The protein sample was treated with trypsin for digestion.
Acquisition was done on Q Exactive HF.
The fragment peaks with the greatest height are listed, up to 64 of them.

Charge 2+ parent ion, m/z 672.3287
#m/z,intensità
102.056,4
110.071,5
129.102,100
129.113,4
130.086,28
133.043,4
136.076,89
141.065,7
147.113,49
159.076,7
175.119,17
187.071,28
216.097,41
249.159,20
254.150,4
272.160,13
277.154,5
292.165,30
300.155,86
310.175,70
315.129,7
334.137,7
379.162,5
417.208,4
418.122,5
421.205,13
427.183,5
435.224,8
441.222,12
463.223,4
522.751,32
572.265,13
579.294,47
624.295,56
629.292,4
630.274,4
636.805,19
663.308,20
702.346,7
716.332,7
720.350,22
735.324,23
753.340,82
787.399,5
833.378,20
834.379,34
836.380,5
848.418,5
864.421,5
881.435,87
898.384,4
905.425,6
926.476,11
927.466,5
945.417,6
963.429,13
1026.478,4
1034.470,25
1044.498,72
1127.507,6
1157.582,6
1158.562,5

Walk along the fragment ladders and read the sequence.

Precursor: m/z 672.3287; charge: 2+; neutral mass: 1342.643 Da.

y ladder from the C-terminus, baseline water + proton = 19.018:
y1 147.113: +128.095 = K
y2 310.175: +163.062 = Y
y? 624.295: +314.120 = a gap, perhaps Q + W
y? 753.340: +129.045 = E
y? 881.435: +128.095 = K
y? 1044.498: +163.063 = Y
y? 1157.582: +113.084 = L/I
Difference between MH+ and the last y ion: 186.07 = a gap, perhaps W, or A + D, or E + G

b ions read from the N-terminal end; the starting point is a proton (1.007):
b? 187.071: +186.064 = a gap, perhaps W, or A + D, or E + G
b? 300.155: +113.084 = L/I
b? 463.223: +163.068 = Y
b? 720.350: +257.127 = a gap, perhaps A + W, or E + K
b? 905.425: +185.075 = a gap, perhaps A + N, or G + Q
b? 1034.470: +129.045 = E
Step from the last b ion to MH+ less water: 291.17 = a gap, perhaps K + Y

These singly charged ions give only part of the sequence: <186.064>LYKE<185.075>EYK. I and L are not distinguished.

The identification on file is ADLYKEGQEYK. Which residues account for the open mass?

186.064: AD, 186.064 by calculation
185.075: GQ, 185.080 by calculation
Total: 1342.640 Da calculated, 1342.643 Da from the precursor.

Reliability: confident, 99%
Fragment matches:
immonium E 102.056
y1-H2O 129.102
y1-NH3 130.086
immonium Y 136.076
y1 147.113
a2 159.076
b2 187.071
int(LY-CO) 249.159
a3 272.160
int(LY) 277.154
y2-H2O 292.165
b3 300.155
y2 310.175
int(EGQ) 315.129
y3-H2O 421.205
a4 435.224
y7++ 441.222
b4 463.223
y8++ 522.751
y9++ 579.294
y5 624.295
y10++ 636.805
b6-H2O 702.346
b6 720.350
y6-H2O 735.324
y6 753.340
y7 881.435
b8 905.425
y8-H2O 1026.478
b9 1034.470
y8 1044.498
y9 1157.582